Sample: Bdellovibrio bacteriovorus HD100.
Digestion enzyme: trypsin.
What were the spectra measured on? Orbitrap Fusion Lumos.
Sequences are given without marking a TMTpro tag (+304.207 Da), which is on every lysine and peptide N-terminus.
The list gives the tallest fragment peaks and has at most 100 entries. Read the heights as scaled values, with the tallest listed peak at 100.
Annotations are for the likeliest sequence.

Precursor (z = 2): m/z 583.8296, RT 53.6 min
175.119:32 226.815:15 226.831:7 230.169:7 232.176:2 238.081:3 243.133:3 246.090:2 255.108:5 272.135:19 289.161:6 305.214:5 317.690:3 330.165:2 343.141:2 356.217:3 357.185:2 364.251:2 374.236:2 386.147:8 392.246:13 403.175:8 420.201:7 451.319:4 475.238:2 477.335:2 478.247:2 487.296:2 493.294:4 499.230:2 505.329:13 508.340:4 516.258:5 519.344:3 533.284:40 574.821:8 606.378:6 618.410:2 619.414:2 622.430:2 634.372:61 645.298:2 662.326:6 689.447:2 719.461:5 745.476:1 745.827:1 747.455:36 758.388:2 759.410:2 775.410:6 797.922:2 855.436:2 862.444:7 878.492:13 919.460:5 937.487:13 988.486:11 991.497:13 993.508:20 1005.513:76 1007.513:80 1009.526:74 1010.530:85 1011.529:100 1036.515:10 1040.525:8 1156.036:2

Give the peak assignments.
{"175.119": "y1 +R", "289.161": "y2 +N", "420.201": "y3 +M", "533.284": "y4 +I", "662.326": "y5 +E", "775.410": "y6 +I", "392.246": "b1 +S", "505.329": "b2 +I", "634.372": "b3 +E", "747.455": "b4 +I", "878.492": "b5 +M", "272.135": "y2-NH3", "403.175": "y3-NH3", "516.258": "y4-NH3", "645.298": "y5-NH3", "758.388": "y6-NH3", "364.251": "a1", "477.335": "a2", "606.378": "a3", "719.461": "a4", "574.821": "precursor-H2O++", "356.217": "internal-IEI", "305.214": "cleaved tag"}

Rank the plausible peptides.
#1 SIEIMNR (confidence 0.99)

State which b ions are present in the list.
b1, b2, b3, b4 and b5.

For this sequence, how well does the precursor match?
The m/z calculates to 583.8298, so the error is -0.3 ppm.